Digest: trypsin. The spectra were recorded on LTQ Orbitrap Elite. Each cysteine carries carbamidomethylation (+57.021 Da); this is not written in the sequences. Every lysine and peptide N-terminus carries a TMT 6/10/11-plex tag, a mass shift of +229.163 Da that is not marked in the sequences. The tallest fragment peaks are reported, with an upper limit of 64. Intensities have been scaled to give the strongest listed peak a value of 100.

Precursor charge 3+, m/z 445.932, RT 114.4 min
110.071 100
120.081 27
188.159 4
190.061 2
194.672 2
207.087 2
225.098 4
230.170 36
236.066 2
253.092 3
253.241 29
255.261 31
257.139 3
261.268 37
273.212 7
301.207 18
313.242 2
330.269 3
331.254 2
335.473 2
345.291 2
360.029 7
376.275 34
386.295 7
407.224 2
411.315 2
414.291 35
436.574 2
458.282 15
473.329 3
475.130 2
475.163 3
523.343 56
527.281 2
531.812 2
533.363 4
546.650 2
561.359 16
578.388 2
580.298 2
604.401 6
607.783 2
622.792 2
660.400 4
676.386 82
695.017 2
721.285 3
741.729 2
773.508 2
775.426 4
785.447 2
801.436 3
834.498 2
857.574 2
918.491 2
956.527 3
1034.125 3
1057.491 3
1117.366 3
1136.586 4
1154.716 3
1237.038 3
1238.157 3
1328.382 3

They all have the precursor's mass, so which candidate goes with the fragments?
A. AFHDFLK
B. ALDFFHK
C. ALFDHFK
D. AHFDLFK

Candidate C, ALFDHFK. Number of matched b and y ions: 2 for A, 5 for B, 9 for C and 4 for D.

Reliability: 0.99
Ions assigned: 110.071 Imm-H; 676.386 b4; 523.343 y2; 230.170 tag ion; 414.291 b2; 376.275 y1; 120.081 Imm-F; 301.207 b1; 561.359 b3; 386.295 a2; 273.212 a1; 775.426 y4; 533.363 a3; 660.400 y3; 225.098 internal DH-CO; 253.092 internal DH; 407.224 b5++